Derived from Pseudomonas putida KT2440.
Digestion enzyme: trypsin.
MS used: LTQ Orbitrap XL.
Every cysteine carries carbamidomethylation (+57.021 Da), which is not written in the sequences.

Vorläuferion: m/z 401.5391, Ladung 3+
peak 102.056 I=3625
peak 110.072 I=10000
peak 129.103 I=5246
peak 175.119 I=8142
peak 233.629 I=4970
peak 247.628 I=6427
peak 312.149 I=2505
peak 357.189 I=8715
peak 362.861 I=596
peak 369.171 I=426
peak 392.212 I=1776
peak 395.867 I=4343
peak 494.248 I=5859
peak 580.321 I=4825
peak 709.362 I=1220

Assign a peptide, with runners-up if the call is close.
RAEHENYKR
Certainty: very high

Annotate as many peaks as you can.
immonium E 102.056, immonium H 110.072, y1 175.119, b4++ 247.628, b5++ 312.149, b3 357.189, b6++ 369.171, parent-NH3+++ 395.867, b4 494.248, y4 580.321, y5 709.362

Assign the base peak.
m/z 110.072 is assigned as immonium H, that is, the immonium ion of histidine.